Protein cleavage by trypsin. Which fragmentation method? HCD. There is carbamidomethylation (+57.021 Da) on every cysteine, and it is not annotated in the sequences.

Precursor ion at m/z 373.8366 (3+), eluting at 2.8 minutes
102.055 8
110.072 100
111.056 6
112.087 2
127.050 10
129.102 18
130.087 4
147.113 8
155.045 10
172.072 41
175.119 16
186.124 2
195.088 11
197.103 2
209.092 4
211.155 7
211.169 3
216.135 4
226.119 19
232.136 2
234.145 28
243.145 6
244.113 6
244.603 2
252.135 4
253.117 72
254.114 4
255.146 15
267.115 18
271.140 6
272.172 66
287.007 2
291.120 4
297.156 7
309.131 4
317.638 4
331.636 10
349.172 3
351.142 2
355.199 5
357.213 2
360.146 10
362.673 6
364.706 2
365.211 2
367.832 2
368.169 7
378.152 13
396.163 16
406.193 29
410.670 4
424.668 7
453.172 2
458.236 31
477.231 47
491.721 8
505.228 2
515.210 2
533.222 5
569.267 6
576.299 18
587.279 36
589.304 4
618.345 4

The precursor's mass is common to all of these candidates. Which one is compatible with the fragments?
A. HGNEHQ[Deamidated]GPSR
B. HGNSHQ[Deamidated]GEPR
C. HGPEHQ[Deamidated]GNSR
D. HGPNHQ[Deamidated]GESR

B

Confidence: confident
Ions assigned: 102.055: immonium E; 110.072: immonium H; 112.087: immonium R-NH3; 172.072: int(GN); 175.119: y1+; 195.088: b2+; 255.146: y2-NH3+; 267.115: b5++; 272.172: y2+; 291.120: b3-H2O+; 309.131: b3+; 331.636: b6++; 351.142: b7-H2O++; 360.146: b7++; 362.673: y6++; 367.832: prec-H2O+++; 368.169: a4+; 378.152: b4-H2O+; 396.163: b4+; 406.193: y7++; 424.668: b8++; 453.172: int(HQ[Deamidated]GE); 458.236: y4+; 491.721: y9++; 505.228: a5+; 515.210: b5-H2O+; 533.222: b5+; 569.267: y5-H2O+; 587.279: y5+